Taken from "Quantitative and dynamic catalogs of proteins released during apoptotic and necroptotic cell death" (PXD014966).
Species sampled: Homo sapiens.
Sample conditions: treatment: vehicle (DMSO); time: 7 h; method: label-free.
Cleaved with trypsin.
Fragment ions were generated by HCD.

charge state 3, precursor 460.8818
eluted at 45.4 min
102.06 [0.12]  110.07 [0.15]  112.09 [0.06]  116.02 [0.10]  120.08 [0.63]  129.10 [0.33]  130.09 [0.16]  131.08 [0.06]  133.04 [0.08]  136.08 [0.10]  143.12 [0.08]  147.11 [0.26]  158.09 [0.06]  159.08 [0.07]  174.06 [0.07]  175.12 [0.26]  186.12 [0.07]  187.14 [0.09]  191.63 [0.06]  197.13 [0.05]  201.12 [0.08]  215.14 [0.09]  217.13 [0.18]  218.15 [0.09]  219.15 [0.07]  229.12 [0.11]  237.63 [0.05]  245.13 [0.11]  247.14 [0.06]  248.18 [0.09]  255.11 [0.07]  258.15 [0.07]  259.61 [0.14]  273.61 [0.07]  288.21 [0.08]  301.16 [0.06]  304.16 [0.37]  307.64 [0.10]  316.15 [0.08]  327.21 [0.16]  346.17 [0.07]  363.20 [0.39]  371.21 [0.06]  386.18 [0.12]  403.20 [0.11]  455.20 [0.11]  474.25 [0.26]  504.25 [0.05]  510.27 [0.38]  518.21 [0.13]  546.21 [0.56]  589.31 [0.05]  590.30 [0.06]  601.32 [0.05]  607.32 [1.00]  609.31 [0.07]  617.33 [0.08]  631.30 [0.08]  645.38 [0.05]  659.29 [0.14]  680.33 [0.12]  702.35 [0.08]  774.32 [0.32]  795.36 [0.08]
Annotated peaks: imm. R-NH3 at 112.09, imm. F at 120.08, imm. C(cam) at 133.04, y1-NH3 at 158.09, y1 at 175.12, internal-LD-CO at 201.12, internal-LD at 229.12, y2-NH3 at 245.13, b2-NH3 at 255.11, b4²⁺ at 273.61, y5²⁺ at 304.16, y3-NH3 at 346.17, y3 at 363.20, b3 at 386.18, y4 at 510.27, a4 at 518.21, b4 at 546.21, y5-H2O at 589.31, y5-NH3 at 590.30, y5 at 607.32, a5 at 631.30, b5 at 659.29, b6 at 774.32
Match: DRNC(cam)LDPFTSR (prob. 0.99)
Mods: carbamidomethylation on C4; Formula: C56H89N19O20S; Theoretical neutral mass: 1379.6252 Da; Intensity explained: 55%; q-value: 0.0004; Source protein: Chaperone Ric-8A (RIC8A, Q9NPQ8); Location: 76-86; Neutral mass: 1379.624 Da